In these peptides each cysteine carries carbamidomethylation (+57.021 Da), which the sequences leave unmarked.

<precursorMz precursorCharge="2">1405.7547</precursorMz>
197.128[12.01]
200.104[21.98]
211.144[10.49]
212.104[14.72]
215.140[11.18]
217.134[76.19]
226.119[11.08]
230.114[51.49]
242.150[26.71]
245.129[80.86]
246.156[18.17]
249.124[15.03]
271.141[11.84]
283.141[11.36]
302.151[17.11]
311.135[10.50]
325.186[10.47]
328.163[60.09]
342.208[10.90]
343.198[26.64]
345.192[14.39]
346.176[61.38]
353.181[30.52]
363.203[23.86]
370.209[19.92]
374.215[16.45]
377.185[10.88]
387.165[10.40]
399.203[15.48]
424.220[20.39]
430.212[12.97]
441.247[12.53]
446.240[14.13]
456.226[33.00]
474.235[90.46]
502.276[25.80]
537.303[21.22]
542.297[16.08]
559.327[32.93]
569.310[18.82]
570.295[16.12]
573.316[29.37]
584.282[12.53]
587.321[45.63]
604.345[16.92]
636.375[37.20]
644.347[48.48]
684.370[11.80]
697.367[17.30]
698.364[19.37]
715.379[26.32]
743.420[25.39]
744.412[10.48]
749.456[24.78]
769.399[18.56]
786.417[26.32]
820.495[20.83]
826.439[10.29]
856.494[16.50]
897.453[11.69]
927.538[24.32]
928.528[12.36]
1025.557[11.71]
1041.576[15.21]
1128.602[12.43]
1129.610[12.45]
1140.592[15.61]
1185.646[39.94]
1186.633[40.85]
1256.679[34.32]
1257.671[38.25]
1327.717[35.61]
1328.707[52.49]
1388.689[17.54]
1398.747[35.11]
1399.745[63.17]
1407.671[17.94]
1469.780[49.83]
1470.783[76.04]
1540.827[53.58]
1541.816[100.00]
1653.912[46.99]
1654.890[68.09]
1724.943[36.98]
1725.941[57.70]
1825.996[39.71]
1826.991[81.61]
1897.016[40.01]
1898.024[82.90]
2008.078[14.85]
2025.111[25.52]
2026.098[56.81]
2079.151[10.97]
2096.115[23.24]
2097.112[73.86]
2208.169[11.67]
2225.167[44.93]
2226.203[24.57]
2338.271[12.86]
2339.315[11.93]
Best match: PFTQLQAQATALAAAAAGSNALVAAQQAR - tentative, 55%; alternatively FPTQLQAQATALAAAAAGSNALVAAQQAR - tentative, 40%
The order of two neighbouring residues is in doubt.
Precursor neutral mass: 2809.495 Da
Assignments, taking the likeliest candidate:
- 474.235: b4
- 1898.024: y21 M+1
- 1826.991: y20 M+1
- 245.129: b2
- 217.134: a2
- 1470.783: y16 M+1
- 346.176: b3
- 328.163: b3-H2O
- 1725.941: y19 M+1
- 2026.098: y22 M+1
- 1540.827: y17
- 230.114: internal-TQ
- 1469.780: y16
- 644.347: y6
- 1653.912: y18
- 587.321: b5
- 1897.016: y21
- 1185.646: y12
- 1825.996: y20
- 1724.943: y19
- 1327.717: y14
- 1398.747: y15
- 1256.679: y13
- 456.226: b4-H2O
- 559.327: a5
- 573.316: y5
- 242.150: internal-QL
- 343.198: internal-TQL
- 715.379: b6
- 786.417: b7
- 502.276: y4
- 2025.111: y22
- 743.420: y7
- 927.538: y9
- 2096.115: y23
- 200.104: internal-QA
- 370.209: internal-QLQ
- 698.364: b6-NH3
- 569.310: b5-H2O
- 769.399: b7-NH3
- 246.156: y2
- 697.367: b6-H2O
- 856.494: y8
- 374.215: y3
- 570.295: b5-NH3
- 1041.576: y10
- 249.124: internal-FT
- 2008.078: y22-NH3
- 212.104: internal-TQ-H2O
- 446.240: a4
- 441.247: internal-QLQA
- 1129.610: y11 M+1
- 1128.602: y11
- 271.141: internal-AQA
- 897.453: b8-NH3
- 377.185: internal-FTQ
- 325.186: internal-TQL-H2O

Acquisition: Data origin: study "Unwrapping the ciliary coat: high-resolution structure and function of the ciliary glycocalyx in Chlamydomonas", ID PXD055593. Sample: Chlamydomonas reinhardtii. Experimental condition: strain: M32; genotype: wild type; material: isolated cilia. Proteins were cut into peptides with trypsin. The fragmentation method was HCD, and the measurements were made on Q Exactive HF.